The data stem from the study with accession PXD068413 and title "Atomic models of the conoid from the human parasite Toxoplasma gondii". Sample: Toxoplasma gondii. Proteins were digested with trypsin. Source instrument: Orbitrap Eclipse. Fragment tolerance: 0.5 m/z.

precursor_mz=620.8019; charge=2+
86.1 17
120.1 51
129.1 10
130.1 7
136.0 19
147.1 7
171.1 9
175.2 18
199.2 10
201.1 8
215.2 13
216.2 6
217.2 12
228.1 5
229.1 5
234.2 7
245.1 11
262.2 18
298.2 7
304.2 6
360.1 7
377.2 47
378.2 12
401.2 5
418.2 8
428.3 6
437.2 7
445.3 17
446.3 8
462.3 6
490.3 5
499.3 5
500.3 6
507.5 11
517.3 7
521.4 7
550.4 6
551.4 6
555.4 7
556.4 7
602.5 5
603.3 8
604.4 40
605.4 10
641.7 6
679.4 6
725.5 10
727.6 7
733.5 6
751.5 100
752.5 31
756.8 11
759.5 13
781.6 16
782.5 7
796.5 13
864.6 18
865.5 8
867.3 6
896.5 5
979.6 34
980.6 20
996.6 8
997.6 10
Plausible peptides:
#1 FNDIFSVNER - 99%
Mods: none | Error: +0.7 ppm | Bond coverage: 8 of 9 | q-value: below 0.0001 | Stretches of unproven order: F1-N2
Annotated peaks: y1+ (175.2), y2+ (304.2), y3+ (418.2), y4+ (517.3), y5+ (604.4), y6+ (751.5), y7+ (864.6), y8+ (979.6), b2+ (262.2), b3+ (377.2), b4+ (490.3), y3-NH3+ (401.2), y4-H2O+ (499.3), y4-NH3+ (500.3), y6-H2O+ (733.5), b2-NH3+ (245.1), b3-NH3+ (360.1), a2+ (234.2), a4+ (462.3), imm(L/I) (86.1), b3+ isotope (378.2), y5+ isotope (605.4), y6+ isotope (752.5), y7+ isotope (865.5), y8+ isotope (980.6)